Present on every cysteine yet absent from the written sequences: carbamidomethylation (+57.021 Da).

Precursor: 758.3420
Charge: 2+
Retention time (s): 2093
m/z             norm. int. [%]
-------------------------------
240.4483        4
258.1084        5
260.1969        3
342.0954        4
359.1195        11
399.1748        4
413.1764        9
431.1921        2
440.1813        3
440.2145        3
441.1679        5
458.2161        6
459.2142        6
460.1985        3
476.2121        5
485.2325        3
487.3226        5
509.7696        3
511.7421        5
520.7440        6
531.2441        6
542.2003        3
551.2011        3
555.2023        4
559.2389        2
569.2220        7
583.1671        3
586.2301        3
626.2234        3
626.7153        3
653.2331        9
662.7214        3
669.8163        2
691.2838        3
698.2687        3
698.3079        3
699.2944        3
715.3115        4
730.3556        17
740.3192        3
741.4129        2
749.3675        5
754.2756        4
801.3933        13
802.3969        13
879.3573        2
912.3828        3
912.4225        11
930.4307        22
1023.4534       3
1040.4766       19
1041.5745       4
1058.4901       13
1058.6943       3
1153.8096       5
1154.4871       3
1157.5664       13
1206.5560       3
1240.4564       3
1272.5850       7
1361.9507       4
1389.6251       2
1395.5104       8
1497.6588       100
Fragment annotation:
y2 +IK	260.20
y4 +NL	487.32
y5 +Y[Phospho]	730.36
y6 +A	801.39
y7 +E	930.43
y8 +Q	1058.49
y9 +V	1157.57
y10 +D	1272.59
b3 +QDD	359.12
y7-H2O	912.42
y8-H2O	1040.48
y8-H2O^2+	520.74
b3-NH3	342.10
b4-H2O	440.18
b5-NH3	569.22
b6-NH3	698.27
int(AY[Phospho]NL)	542.20
y6 isotope	802.40
Call: QDDVQEAY[Phospho]NLIK
Match probability: 99%
Calculated mass: 1514.6654 Da
Explained intensity: 39%
Backbone bonds with an ion: 8 of 11
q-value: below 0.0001
Neutral mass: 1514.669 Da

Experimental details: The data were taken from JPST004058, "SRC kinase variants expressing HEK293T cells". The sample comes from Homo sapiens. The digest was prepared with trypsin.